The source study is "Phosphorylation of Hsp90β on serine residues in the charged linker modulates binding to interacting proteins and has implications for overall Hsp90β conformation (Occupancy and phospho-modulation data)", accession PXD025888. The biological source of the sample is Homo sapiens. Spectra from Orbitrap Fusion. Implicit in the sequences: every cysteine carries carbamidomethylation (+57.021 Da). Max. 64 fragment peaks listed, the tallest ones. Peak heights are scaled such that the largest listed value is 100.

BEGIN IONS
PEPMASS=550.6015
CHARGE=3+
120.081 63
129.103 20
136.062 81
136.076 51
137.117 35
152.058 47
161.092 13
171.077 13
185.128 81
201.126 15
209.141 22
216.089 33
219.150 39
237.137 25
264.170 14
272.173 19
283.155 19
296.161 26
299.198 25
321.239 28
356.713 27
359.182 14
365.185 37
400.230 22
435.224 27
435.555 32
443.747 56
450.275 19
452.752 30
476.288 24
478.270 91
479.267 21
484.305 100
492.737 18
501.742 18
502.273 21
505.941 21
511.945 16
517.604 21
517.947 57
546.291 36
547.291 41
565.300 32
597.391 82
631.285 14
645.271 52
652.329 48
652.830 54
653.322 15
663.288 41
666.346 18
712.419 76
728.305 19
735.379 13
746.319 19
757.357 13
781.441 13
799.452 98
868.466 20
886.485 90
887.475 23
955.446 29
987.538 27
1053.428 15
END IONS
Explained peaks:
185.128,y1 +R[Label:13C(6)15N(4)]
321.239,y2 +K[Label:13C(6)15N(2)]
484.305,y3 +Y
597.391,y4 +L
299.198,y4 2+
712.419,y5 +D
356.713,y5 2+
799.452,y6 +S
400.230,y6 2+
886.485,y7 +S
443.747,y7 2+
987.538,y8 +T
296.161,b2 +R[Label:13C(6)15N(4)]E
663.288,b5 +S[Phospho]LS
1053.428,b9
781.441,y6-H2O
868.466,y7-H2O
365.185,b3-H3PO4
478.270,b4-H3PO4
565.300,b5-H3PO4
645.271,b5-H2O
283.155,b5-H3PO4 2+
666.346,b6-H3PO4
746.319,b6-H2O
955.446,b9-H3PO4
517.947,p-H3PO4 3+
201.126,int LS
136.076,Y immonium
479.267,b4-H3PO4 M+1
887.475,y7 M+1
Interpretation: R[Label:13C(6)15N(4)]ES[Phospho]LSTSSDLYK[Label:13C(6)15N(2)]R[Label:13C(6)15N(4)]
Est. probability: 99%
PTMs: a heavy SILAC label on R1, phosphorylation on S3, a heavy SILAC label on K12 and a heavy SILAC label on R13
Elemental formula: C46[13C]18H109N10[15N]10O27P
Cleavages seen: 9 of 12
From protein: Pumilio homolog 2 (PUM2, Q8TB72)
Position in protein: 585-597
Order not shown by the fragments: R1-E2, S3-S5